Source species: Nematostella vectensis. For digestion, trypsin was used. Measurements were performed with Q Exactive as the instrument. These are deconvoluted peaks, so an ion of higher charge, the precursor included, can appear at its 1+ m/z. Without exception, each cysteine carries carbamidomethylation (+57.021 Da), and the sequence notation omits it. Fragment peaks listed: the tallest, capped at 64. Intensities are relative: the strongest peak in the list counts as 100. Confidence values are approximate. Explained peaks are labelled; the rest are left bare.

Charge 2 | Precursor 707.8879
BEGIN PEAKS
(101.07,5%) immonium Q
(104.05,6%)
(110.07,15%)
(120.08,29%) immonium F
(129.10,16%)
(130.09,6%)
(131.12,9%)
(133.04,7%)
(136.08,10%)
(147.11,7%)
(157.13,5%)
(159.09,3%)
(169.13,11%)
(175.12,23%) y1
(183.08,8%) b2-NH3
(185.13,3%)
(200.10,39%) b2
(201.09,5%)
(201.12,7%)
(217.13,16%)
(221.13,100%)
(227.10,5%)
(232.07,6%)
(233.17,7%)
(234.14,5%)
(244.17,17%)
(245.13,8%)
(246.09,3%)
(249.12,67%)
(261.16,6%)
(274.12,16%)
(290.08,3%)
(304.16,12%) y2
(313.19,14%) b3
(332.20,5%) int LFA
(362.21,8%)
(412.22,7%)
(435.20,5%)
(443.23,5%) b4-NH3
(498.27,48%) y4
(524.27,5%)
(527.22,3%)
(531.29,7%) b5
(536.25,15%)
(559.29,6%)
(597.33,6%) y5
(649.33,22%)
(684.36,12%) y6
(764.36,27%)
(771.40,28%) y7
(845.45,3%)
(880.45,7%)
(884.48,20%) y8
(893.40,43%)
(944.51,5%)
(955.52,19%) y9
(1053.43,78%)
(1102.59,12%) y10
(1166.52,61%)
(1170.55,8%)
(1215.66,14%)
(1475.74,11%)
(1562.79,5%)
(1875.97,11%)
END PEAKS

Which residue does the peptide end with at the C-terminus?
Arginine (R)

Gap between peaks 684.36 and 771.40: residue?
Gap: 87.04 | Match: serine (S) | Residue mass: 87.03

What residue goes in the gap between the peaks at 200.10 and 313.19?
The gap amounts to 113.09; the matching residue is leucine or isoleucine (L/I) at residue mass 113.08.

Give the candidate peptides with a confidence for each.
AQLFALSSVPPER
ID confidence: near certain, 99%

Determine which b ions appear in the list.
b2, b3 and b5.

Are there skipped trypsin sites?
Count: 0.

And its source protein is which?
Ubiquitin carboxyl-terminal hydrolase (NEMVEDRAFT_v1g189407, A7SFZ8), residues 31 to 43.

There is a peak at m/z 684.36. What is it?
That peak, m/z 684.36, is y6: the last 6 residues (SVPPER), charge 1+.